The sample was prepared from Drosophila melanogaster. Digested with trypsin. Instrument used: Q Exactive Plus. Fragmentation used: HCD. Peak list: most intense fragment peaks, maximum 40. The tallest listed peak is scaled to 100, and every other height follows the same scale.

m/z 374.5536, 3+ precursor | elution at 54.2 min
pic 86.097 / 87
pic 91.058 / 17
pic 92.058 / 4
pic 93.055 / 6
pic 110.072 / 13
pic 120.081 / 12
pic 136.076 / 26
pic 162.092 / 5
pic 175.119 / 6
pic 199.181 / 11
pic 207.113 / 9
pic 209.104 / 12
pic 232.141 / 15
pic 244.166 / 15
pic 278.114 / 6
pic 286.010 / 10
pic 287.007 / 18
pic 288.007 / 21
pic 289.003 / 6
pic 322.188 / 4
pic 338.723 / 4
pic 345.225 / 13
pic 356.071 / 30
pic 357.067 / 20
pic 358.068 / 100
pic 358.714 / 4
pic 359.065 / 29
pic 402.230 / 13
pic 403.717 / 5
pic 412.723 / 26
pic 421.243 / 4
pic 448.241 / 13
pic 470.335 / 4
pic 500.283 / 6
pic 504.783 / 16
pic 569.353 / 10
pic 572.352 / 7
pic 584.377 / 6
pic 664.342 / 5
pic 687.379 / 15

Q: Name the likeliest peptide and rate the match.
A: ILAHN[Deamidated]NLIGR
Posterior probability: 95%

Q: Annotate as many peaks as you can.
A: 86.097 -> L/I immonium; 110.072 -> H immonium; 175.119 -> y1; 199.181 -> a2; 232.141 -> y2; 322.188 -> internal-LAH; 345.225 -> y3; 412.723 -> y7^2; 448.241 -> y8^2; 504.783 -> y9^2; 572.352 -> y5; 664.342 -> b6; 687.379 -> y6

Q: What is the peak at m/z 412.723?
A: The ion y7^2 accounts for m/z 412.723: the last 7 residues (HNNLIGR), charge 2+.

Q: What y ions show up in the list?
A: y1, y2, y3, y5, y6, y7, y8 and y9.

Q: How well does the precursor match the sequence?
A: The m/z calculates to 374.5524, so the error is +3.3 ppm.